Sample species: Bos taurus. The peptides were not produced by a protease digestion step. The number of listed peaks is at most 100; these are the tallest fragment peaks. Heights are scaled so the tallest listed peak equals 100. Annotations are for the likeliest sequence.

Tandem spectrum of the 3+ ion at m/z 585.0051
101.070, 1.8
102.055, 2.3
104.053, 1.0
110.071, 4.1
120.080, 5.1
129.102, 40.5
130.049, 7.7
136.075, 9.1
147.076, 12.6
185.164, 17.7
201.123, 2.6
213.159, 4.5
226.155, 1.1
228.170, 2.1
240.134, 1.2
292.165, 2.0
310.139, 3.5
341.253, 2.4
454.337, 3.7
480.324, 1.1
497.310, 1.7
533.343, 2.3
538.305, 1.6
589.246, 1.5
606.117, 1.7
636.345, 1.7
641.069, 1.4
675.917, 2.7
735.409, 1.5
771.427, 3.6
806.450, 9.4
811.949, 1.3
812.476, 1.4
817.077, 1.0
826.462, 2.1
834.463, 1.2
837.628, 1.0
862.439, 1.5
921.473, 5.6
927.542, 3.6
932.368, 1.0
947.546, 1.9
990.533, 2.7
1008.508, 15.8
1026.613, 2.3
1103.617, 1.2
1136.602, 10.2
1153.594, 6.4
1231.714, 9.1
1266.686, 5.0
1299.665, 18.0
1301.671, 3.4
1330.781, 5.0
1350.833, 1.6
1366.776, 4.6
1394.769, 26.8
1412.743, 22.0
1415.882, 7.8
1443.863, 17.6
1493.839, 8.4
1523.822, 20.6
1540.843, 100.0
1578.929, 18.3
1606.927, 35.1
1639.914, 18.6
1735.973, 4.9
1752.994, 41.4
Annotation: 147.076 (y1 +Q) | 310.139 (y2 +Y) | 636.345 (y5 +RGL) | 806.450 (y7 +GI) | 921.473 (y8 +D) | 1008.508 (y9 +S) | 1136.602 (y10 +K) | 1299.665 (y11 +Y) | 1412.743 (y12 +I) | 1540.843 (y13 +K) | 1639.914 (y14 +V) | 213.159 (b2 +LV) | 341.253 (b3 +K) | 454.337 (b4 +I) | 947.546 (b8) | 1330.781 (b12) | 1443.863 (b13 +L) | 1606.927 (b14 +Y) | 130.049 (y1-NH3) | 1523.822 (y13-NH3) | 811.949 (y14-NH3^2) | 185.164 (a2) | 1578.929 (a14) | 1752.994 (parent) | 228.170 (int. VK) | 292.165 (int. YK) | 533.343 (int. KIYK) | 101.070 (imm Q) | 136.075 (imm Y)
Proposed peptides: {"LVKIYKSDGIRGLYQ": "very strong, 99%"}
Formula: C81H133N21O22
Matched intensity: 71%
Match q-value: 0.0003